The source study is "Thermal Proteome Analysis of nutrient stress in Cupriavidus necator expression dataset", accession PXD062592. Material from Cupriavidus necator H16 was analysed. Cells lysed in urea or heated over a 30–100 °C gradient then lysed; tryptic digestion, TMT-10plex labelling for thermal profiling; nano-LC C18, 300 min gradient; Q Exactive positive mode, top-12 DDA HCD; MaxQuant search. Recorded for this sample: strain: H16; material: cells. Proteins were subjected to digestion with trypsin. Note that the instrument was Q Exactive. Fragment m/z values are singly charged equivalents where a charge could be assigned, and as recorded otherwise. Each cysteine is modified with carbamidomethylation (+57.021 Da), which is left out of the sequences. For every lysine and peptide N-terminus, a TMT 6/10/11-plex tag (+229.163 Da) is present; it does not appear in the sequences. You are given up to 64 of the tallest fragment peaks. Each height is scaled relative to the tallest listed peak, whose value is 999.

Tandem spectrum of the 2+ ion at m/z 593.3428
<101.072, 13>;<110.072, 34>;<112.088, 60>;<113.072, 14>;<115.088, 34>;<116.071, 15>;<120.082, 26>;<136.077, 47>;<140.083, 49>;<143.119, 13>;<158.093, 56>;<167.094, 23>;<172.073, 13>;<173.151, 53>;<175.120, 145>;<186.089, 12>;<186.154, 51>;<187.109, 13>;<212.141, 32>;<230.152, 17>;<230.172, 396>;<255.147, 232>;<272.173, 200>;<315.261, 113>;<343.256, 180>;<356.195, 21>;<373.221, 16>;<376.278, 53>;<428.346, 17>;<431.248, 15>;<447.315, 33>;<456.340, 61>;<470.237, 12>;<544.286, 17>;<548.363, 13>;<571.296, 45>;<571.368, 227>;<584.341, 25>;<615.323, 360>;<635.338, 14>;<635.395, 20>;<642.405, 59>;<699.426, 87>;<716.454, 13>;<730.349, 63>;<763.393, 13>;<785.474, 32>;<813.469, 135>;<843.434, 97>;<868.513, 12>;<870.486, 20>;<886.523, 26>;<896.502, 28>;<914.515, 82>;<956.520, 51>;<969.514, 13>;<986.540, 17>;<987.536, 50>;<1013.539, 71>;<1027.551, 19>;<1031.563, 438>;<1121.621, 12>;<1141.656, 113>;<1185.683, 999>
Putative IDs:
1. LIDAGNTPR	99%
Calculated mass: 1184.6716 Da; Bonds covered: 8 of 8; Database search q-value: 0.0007; From protein: Probable extra-cytoplasmic solute receptor (H16_A0563, Q0KE59); Residues: 301-309; Observed mass: 1184.671 Da
Peak annotations:
mz,ion
112.088,immonium R-NH3
158.093,y1-NH3+
172.073,internal GN
175.120,y1+
230.172,intact tag
255.147,y2-NH3+
272.173,y2+
315.261,a1+
343.256,b1+
356.195,y3-NH3+
373.221,y3+
428.346,a2+
456.340,b2+
470.237,y4-NH3+
544.286,y5+
571.368,b3+
584.341,parent-H2O++
615.323,y6+
642.405,b4+
699.426,b5+
730.349,y7+
785.474,a6+
813.469,b6+
843.434,y8+
886.523,a7+
896.502,b7-H2O+
914.515,b7+
1185.683,parent+